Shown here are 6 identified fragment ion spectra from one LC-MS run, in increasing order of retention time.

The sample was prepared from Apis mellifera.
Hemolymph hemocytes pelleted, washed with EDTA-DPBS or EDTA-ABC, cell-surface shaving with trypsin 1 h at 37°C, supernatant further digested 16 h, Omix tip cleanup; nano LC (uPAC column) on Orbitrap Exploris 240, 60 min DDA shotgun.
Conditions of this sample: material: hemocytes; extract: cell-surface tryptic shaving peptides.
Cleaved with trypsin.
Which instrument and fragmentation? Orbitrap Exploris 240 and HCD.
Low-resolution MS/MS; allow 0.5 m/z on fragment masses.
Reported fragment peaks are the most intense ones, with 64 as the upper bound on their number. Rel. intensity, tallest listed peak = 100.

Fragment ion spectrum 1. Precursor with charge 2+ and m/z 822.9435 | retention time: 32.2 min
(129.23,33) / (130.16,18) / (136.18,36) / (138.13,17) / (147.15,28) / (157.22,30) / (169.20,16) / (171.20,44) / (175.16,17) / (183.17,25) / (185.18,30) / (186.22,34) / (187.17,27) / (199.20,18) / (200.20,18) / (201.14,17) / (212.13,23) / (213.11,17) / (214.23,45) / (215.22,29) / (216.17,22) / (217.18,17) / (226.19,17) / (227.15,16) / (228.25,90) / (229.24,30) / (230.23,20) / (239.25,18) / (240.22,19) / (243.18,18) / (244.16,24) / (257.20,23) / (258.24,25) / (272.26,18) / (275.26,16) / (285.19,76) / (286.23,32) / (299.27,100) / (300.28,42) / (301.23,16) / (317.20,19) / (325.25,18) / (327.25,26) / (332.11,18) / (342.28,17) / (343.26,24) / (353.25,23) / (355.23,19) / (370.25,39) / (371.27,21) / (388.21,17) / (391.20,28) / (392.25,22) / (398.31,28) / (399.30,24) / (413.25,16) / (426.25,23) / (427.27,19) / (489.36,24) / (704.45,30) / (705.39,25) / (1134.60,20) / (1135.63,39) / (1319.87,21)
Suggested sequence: IGGVAIDSEVSQTLQK 0.99
Fragment annotation:
(129.23,33) [y1-H2O] / (130.16,18) [none] / (136.18,36) [none] / (138.13,17) [none] / (147.15,28) [y1] / (157.22,30) [none] / (169.20,16) [none] / (171.20,44) [b2] / (175.16,17) [none] / (183.17,25) [none] / (185.18,30) [none] / (186.22,34) [none] / (187.17,27) [none] / (199.20,18) [none] / (200.20,18) [a3] / (201.14,17) [none] / (212.13,23) [none] / (213.11,17) [none] / (214.23,45) [none] / (215.22,29) [none] / (216.17,22) [none] / (217.18,17) [none] / (226.19,17) [none] / (227.15,16) [none] / (228.25,90) [b3] / (229.24,30) [none] / (230.23,20) [none] / (239.25,18) [none] / (240.22,19) [none] / (243.18,18) [none] / (244.16,24) [none] / (257.20,23) [y2-H2O] / (258.24,25) [y2-NH3] / (272.26,18) [none] / (275.26,16) [y2] / (285.19,76) [none] / (286.23,32) [none] / (299.27,100) [a4] / (300.28,42) [none] / (301.23,16) [none] / (317.20,19) [none] / (325.25,18) [none] / (327.25,26) [b4] / (332.11,18) [none] / (342.28,17) [none] / (343.26,24) [none] / (353.25,23) [none] / (355.23,19) [none] / (370.25,39) [y3-H2O or a5] / (371.27,21) [none] / (388.21,17) [y3] / (391.20,28) [none] / (392.25,22) [none] / (398.31,28) [b5] / (399.30,24) [none] / (413.25,16) [none] / (426.25,23) [none] / (427.27,19) [none] / (489.36,24) [y4] / (704.45,30) [y6] / (705.39,25) [none] / (1134.60,20) [y10] / (1135.63,39) [none] / (1319.87,21) [none]

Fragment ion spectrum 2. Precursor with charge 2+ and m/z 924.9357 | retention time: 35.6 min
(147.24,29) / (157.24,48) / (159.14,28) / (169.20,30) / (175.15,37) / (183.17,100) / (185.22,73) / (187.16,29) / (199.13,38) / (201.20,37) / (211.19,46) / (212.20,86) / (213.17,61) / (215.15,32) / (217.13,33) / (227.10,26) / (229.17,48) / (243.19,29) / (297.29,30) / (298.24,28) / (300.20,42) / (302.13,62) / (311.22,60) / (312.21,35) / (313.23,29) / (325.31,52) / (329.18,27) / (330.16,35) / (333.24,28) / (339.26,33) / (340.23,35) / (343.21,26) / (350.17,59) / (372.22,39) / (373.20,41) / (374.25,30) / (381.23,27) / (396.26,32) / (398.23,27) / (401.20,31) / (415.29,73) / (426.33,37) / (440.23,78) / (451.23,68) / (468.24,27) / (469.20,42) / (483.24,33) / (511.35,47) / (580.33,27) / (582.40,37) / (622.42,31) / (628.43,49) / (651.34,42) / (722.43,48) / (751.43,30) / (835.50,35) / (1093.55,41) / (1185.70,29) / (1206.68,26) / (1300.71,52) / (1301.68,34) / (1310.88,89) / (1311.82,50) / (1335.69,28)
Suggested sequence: LADDVELEEIAAETHGH 0.99
Fragment annotation:
(147.24,29) [none] / (157.24,48) [a2] / (159.14,28) [none] / (169.20,30) [none] / (175.15,37) [none] / (183.17,100) [none] / (185.22,73) [b2] / (187.16,29) [none] / (199.13,38) [none] / (201.20,37) [none] / (211.19,46) [none] / (212.20,86) [none] / (213.17,61) [y2] / (215.15,32) [none] / (217.13,33) [none] / (227.10,26) [none] / (229.17,48) [none] / (243.19,29) [none] / (297.29,30) [none] / (298.24,28) [none] / (300.20,42) [b3] / (302.13,62) [none] / (311.22,60) [none] / (312.21,35) [none] / (313.23,29) [none] / (325.31,52) [none] / (329.18,27) [none] / (330.16,35) [none] / (333.24,28) [none] / (339.26,33) [none] / (340.23,35) [none] / (343.21,26) [none] / (350.17,59) [y3] / (372.22,39) [none] / (373.20,41) [none] / (374.25,30) [none] / (381.23,27) [none] / (396.26,32) [none] / (398.23,27) [b4-NH3] / (401.20,31) [none] / (415.29,73) [b4] / (426.33,37) [none] / (440.23,78) [none] / (451.23,68) [y4] / (468.24,27) [none] / (469.20,42) [none] / (483.24,33) [none] / (511.35,47) [none] / (580.33,27) [y5] / (582.40,37) [none] / (622.42,31) [none] / (628.43,49) [none] / (651.34,42) [y6] / (722.43,48) [y7] / (751.43,30) [none] / (835.50,35) [y8] / (1093.55,41) [y10] / (1185.70,29) [none] / (1206.68,26) [y11] / (1300.71,52) [none] / (1301.68,34) [none] / (1310.88,89) [none] / (1311.82,50) [none] / (1335.69,28) [y12]

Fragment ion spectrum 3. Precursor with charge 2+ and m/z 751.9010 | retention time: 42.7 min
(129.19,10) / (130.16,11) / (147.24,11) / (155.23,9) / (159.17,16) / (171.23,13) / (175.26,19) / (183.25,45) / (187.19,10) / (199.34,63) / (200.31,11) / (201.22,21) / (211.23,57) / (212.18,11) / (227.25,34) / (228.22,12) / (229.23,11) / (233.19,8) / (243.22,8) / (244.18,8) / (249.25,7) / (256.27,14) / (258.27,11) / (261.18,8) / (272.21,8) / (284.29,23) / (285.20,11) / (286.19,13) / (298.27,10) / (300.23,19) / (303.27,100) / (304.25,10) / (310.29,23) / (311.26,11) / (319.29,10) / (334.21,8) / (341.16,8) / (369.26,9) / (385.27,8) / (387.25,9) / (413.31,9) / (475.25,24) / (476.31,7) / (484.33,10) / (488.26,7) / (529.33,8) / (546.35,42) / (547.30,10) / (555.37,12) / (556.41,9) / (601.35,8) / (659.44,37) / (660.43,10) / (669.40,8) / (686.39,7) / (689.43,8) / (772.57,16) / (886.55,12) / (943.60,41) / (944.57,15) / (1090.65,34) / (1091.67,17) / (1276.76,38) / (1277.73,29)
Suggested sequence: ILGEFGNLIAGDQR 0.99
Fragment annotation:
(129.19,10) [none] / (130.16,11) [none] / (147.24,11) [none] / (155.23,9) [none] / (159.17,16) [none] / (171.23,13) [none] / (175.26,19) [y1] / (183.25,45) [none] / (187.19,10) [none] / (199.34,63) [a2] / (200.31,11) [none] / (201.22,21) [none] / (211.23,57) [none] / (212.18,11) [none] / (227.25,34) [b2] / (228.22,12) [none] / (229.23,11) [none] / (233.19,8) [none] / (243.22,8) [none] / (244.18,8) [none] / (249.25,7) [none] / (256.27,14) [a3] / (258.27,11) [none] / (261.18,8) [none] / (272.21,8) [none] / (284.29,23) [b3] / (285.20,11) [none] / (286.19,13) [y2-NH3] / (298.27,10) [none] / (300.23,19) [none] / (303.27,100) [y2] / (304.25,10) [none] / (310.29,23) [none] / (311.26,11) [none] / (319.29,10) [none] / (334.21,8) [none] / (341.16,8) [none] / (369.26,9) [none] / (385.27,8) [a4] / (387.25,9) [none] / (413.31,9) [b4] / (475.25,24) [y4] / (476.31,7) [y4 isotope] / (484.33,10) [none] / (488.26,7) [none] / (529.33,8) [y5-NH3] / (546.35,42) [y5] / (547.30,10) [y5 isotope] / (555.37,12) [none] / (556.41,9) [none] / (601.35,8) [none] / (659.44,37) [y6] / (660.43,10) [y6 isotope] / (669.40,8) [none] / (686.39,7) [y13-H2O++] / (689.43,8) [none] / (772.57,16) [y7] / (886.55,12) [y8] / (943.60,41) [y9] / (944.57,15) [y9 isotope] / (1090.65,34) [y10] / (1091.67,17) [y10 isotope] / (1276.76,38) [y12] / (1277.73,29) [y12 isotope]

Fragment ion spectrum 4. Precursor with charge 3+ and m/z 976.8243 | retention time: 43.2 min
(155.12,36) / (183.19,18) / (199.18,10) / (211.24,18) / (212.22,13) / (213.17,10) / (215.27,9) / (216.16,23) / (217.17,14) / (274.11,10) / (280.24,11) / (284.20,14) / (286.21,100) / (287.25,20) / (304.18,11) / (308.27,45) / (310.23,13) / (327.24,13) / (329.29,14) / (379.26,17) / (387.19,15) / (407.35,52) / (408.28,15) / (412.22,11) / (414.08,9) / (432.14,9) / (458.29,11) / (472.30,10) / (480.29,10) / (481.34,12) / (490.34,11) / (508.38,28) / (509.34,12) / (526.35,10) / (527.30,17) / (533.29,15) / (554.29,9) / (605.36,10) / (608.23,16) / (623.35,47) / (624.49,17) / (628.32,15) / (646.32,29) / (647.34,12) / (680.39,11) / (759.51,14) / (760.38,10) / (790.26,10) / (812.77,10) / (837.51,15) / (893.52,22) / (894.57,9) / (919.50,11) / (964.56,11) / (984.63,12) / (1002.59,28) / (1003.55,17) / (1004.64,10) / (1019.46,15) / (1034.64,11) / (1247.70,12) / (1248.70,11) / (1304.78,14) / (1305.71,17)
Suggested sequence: LTSESQISGVPPIVTDGPGAEGPHTNTPGL 0.90
Fragment annotation:
(155.12,36) [none] / (183.19,18) [none] / (199.18,10) [none] / (211.24,18) [none] / (212.22,13) [none] / (213.17,10) [none] / (215.27,9) [b2] / (216.16,23) [none] / (217.17,14) [none] / (274.11,10) [none] / (280.24,11) [none] / (284.20,14) [b3-H2O] / (286.21,100) [y3] / (287.25,20) [none] / (304.18,11) [none] / (308.27,45) [none] / (310.23,13) [none] / (327.24,13) [none] / (329.29,14) [none] / (379.26,17) [none] / (387.19,15) [y4] / (407.35,52) [none] / (408.28,15) [none] / (412.22,11) [none] / (414.08,9) [none] / (432.14,9) [none] / (458.29,11) [none] / (472.30,10) [none] / (480.29,10) [none] / (481.34,12) [none] / (490.34,11) [none] / (508.38,28) [none] / (509.34,12) [none] / (526.35,10) [none] / (527.30,17) [none] / (533.29,15) [none] / (554.29,9) [none] / (605.36,10) [none] / (608.23,16) [none] / (623.35,47) [none] / (624.49,17) [none] / (628.32,15) [b6-H2O] / (646.32,29) [b6] / (647.34,12) [b6 isotope] / (680.39,11) [none] / (759.51,14) [b7] / (760.38,10) [none] / (790.26,10) [none] / (812.77,10) [none] / (837.51,15) [none] / (893.52,22) [y9] / (894.57,9) [y9 isotope] / (919.50,11) [none] / (964.56,11) [none] / (984.63,12) [none] / (1002.59,28) [b10] / (1003.55,17) [b10 isotope] / (1004.64,10) [none] / (1019.46,15) [none] / (1034.64,11) [none] / (1247.70,12) [y13] / (1248.70,11) [y13 isotope] / (1304.78,14) [y14] / (1305.71,17) [none]

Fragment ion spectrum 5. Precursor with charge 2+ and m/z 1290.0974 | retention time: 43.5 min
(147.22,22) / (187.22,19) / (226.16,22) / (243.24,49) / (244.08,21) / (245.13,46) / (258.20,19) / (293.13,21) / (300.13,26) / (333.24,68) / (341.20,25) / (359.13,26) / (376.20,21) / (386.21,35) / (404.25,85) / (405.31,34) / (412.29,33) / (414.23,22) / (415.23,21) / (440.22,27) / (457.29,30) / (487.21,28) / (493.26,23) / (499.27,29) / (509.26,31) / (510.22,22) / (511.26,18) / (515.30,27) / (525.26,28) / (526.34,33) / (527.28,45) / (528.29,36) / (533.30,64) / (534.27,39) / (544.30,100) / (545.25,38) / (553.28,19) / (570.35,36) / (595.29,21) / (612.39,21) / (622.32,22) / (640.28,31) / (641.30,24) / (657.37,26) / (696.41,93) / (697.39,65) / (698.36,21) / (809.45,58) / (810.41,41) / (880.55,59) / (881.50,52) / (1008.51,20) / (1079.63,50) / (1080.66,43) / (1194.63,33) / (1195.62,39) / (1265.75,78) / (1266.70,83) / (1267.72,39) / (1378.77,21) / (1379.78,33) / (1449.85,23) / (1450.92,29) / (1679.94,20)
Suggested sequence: DENQGIDQTQAIADAQALYEAGEK as its M+1 isotope 0.95
Fragment annotation:
(147.22,22) [y1] / (187.22,19) [none] / (226.16,22) [none] / (243.24,49) [none] / (244.08,21) [none] / (245.13,46) [b2] / (258.20,19) [y2-H2O] / (293.13,21) [none] / (300.13,26) [none] / (333.24,68) [y3] / (341.20,25) [b3-H2O] / (359.13,26) [b3] / (376.20,21) [none] / (386.21,35) [none] / (404.25,85) [y4] / (405.31,34) [none] / (412.29,33) [none] / (414.23,22) [none] / (415.23,21) [none] / (440.22,27) [none] / (457.29,30) [none] / (487.21,28) [b4] / (493.26,23) [none] / (499.27,29) [none] / (509.26,31) [none] / (510.22,22) [none] / (511.26,18) [none] / (515.30,27) [y5-H2O] / (525.26,28) [none] / (526.34,33) [b5-H2O] / (527.28,45) [b5-NH3] / (528.29,36) [none] / (533.30,64) [y5] / (534.27,39) [none] / (544.30,100) [b5] / (545.25,38) [b5 isotope] / (553.28,19) [none] / (570.35,36) [none] / (595.29,21) [none] / (612.39,21) [none] / (622.32,22) [none] / (640.28,31) [b6-NH3] / (641.30,24) [none] / (657.37,26) [b6] / (696.41,93) [y6] / (697.39,65) [none] / (698.36,21) [none] / (809.45,58) [y7] / (810.41,41) [none] / (880.55,59) [y8] / (881.50,52) [none] / (1008.51,20) [y9] / (1079.63,50) [y10] / (1080.66,43) [y10 isotope] / (1194.63,33) [y11] / (1195.62,39) [none] / (1265.75,78) [y12] / (1266.70,83) [none] / (1267.72,39) [none] / (1378.77,21) [y13] / (1379.78,33) [none] / (1449.85,23) [y14] / (1450.92,29) [none] / (1679.94,20) [none]

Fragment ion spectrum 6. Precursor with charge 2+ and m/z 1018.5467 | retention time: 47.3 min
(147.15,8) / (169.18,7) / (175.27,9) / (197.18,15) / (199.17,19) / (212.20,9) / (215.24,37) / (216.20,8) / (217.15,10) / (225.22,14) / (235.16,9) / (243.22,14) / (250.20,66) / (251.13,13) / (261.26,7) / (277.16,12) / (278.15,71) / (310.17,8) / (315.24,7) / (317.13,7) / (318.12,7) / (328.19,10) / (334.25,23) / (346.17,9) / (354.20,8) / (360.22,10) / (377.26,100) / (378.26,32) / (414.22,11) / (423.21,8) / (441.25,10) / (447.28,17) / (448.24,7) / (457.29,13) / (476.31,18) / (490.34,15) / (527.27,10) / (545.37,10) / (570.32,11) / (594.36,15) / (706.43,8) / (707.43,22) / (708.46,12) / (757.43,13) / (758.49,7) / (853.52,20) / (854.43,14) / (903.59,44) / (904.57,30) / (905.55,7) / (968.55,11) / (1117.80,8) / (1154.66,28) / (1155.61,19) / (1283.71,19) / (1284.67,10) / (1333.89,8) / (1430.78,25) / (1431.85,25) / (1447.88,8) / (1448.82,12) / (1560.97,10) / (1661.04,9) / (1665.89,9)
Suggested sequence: NYVVIDSQTIPVHIFYK 0.99
Fragment annotation:
(147.15,8) [y1] / (169.18,7) [none] / (175.27,9) [none] / (197.18,15) [none] / (199.17,19) [none] / (212.20,9) [none] / (215.24,37) [none] / (216.20,8) [none] / (217.15,10) [none] / (225.22,14) [none] / (235.16,9) [none] / (243.22,14) [none] / (250.20,66) [a2] / (251.13,13) [none] / (261.26,7) [b2-NH3] / (277.16,12) [none] / (278.15,71) [b2] / (310.17,8) [y2] / (315.24,7) [none] / (317.13,7) [none] / (318.12,7) [none] / (328.19,10) [none] / (334.25,23) [none] / (346.17,9) [none] / (354.20,8) [none] / (360.22,10) [b3-NH3] / (377.26,100) [b3] / (378.26,32) [b3 isotope] / (414.22,11) [none] / (423.21,8) [none] / (441.25,10) [none] / (447.28,17) [none] / (448.24,7) [none] / (457.29,13) [y3] / (476.31,18) [b4] / (490.34,15) [none] / (527.27,10) [none] / (545.37,10) [none] / (570.32,11) [y4] / (594.36,15) [none] / (706.43,8) [none] / (707.43,22) [y5] / (708.46,12) [y5 isotope] / (757.43,13) [none] / (758.49,7) [none] / (853.52,20) [none] / (854.43,14) [none] / (903.59,44) [y7] / (904.57,30) [y7 isotope] / (905.55,7) [none] / (968.55,11) [none] / (1117.80,8) [y9] / (1154.66,28) [none] / (1155.61,19) [none] / (1283.71,19) [none] / (1284.67,10) [none] / (1333.89,8) [none] / (1430.78,25) [y12-NH3] / (1431.85,25) [y12-NH3 isotope] / (1447.88,8) [y12] / (1448.82,12) [b13-H2O] / (1560.97,10) [y13] / (1661.04,9) [none] / (1665.89,9) [none]